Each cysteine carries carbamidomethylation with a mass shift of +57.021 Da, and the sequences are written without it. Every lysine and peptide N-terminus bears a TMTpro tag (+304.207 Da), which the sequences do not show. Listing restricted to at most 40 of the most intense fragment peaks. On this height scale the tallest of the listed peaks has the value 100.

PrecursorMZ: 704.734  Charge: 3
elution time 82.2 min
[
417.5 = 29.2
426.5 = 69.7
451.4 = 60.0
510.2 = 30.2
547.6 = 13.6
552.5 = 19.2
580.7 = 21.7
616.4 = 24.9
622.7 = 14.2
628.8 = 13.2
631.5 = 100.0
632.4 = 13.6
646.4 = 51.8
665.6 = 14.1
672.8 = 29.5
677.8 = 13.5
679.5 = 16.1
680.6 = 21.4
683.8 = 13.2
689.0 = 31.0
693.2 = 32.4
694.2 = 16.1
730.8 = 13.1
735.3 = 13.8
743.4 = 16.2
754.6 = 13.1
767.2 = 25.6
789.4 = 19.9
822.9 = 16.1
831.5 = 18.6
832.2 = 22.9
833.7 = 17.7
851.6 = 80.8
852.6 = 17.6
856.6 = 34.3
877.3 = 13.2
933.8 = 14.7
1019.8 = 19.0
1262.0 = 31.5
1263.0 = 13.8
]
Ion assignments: 426.5 [y5^2], 451.4 [y1], 510.2 [b6^2], 547.6 [y7^2], 552.5 [y2], 622.7 [b8-H2O^2], 628.8 [y8^2], 631.5 [b8^2], 646.4 [b3], 743.4 [b4], 754.6 [y4], 831.5 [b12^2], 833.7 [y5-H2O], 851.6 [y5], 852.6 [y5 iso1], 856.6 [b5], 1019.8 [b6], 1262.0 [b8], 1263.0 [b8 iso1]
First choice: VELPLYNQPSDTK
Estimated probability: 0.99
Mods: only the fixed ones; Calculated mass: 2111.1760 Da; Matched intensity: 60%; Bonds covered: 8 of 12; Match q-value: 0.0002; Protein's organism: Homo sapiens

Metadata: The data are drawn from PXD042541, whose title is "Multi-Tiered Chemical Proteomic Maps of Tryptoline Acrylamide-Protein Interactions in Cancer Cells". Organism of origin: Homo sapiens. Experimental condition: strain: Ramos; material: cells. For digestion, trypsin was used. Acquired with CID fragmentation. The fragment scans are low resolution (about ±0.5 m/z).